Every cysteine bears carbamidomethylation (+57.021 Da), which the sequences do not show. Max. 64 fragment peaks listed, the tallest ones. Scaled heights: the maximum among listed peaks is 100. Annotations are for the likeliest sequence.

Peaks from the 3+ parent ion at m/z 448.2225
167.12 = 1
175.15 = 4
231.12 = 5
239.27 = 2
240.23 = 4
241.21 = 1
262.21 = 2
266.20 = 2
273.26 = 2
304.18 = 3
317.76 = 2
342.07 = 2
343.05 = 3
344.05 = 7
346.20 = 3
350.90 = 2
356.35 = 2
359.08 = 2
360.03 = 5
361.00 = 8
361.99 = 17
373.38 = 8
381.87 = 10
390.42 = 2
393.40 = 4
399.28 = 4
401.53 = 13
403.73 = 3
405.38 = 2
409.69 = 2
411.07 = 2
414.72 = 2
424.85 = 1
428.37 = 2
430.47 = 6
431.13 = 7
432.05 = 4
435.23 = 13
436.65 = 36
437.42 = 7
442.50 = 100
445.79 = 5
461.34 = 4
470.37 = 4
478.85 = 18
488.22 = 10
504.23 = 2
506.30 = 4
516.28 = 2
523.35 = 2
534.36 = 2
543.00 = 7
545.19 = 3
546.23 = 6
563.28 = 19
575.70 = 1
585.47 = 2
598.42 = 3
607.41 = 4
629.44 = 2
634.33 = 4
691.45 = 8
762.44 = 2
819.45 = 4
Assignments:
| m/z | ion |
|---|---|
| 175.15 | y1 +R |
| 304.18 | y2 +E |
| 435.23 | y3 +M |
| 563.28 | y4 +Q |
| 691.45 | y5 +K |
| 346.20 | y5^2 |
| 819.45 | y6 +Q |
| 478.85 | y7^2 +H |
| 543.00 | y8^2 +K |
| 607.41 | y9^2 +E |
| 506.30 | b4-18 |
| 381.87 | b6-18^2 |
| 401.53 | y6-18^2 or y6-17^2 |
| 442.50 | precursor-18^3 |
Rank 1: EEKHQKQMER, 99%
Mods: none; Matched intensity: 49%; Bonds covered: 9 of 9; Measured neutral mass: 1341.646 Da

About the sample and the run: The sample was obtained from Pogona vitticeps. Proteolysis was carried out with trypsin. Which instrument? Orbitrap Fusion Lumos. Fragment m/z values are accurate only to about 0.5.